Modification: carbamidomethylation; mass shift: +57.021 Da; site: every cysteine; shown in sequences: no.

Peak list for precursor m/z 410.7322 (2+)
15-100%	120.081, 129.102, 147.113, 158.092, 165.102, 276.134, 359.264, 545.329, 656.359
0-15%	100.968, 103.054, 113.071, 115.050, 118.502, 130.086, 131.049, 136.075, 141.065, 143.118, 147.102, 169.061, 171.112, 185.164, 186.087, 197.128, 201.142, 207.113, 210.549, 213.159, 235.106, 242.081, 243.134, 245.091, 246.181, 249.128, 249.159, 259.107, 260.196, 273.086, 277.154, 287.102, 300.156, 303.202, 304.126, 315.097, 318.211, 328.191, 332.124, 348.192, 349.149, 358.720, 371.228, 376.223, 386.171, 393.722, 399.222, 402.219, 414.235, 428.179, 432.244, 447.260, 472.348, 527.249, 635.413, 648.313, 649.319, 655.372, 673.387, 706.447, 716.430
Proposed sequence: FQIEGVK
P(correct): 0.99
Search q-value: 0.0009; Observed mass: 819.450 Da; Order taken from the database: none
Matched peaks: 120.081 (immonium F); 129.102 (y1-H2O); 130.086 (y1-NH3); 147.113 (y1); 243.134 (IE internal); 246.181 (y2); 259.107 (b2-NH3); 276.134 (b2); 300.156 (IEG internal); 303.202 (y3); 328.191 (y6-H2O²⁺); 399.222 (IEGV internal); 402.219 (precursor-NH3²⁺); 414.235 (y4-H2O); 432.244 (y4); 545.329 (y5); 655.372 (y6-H2O); 656.359 (y6-NH3); 673.387 (y6)
Another precursor seems to contribute: NAYIVIK/2 at m/z 410.75, with 186.087 (b2); 260.196 (y2); 349.149 (b3); 359.264 (y3); 472.348 (y4); 635.413 (y5); 706.447 (y6)

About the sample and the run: Origin (species): Marchantia polymorpha. The sample: run type: fraction series; material: thallus with rhizoids; pooled conditions: Tak-1, Tak-2, Mpfer-1, Mpmri-1; extract: strong cation exchange fractionation; fraction: SCX fraction 7. Enzymatic digestion was performed using trypsin. Instrument used: Q Exactive Plus. Fragmentation used: HCD.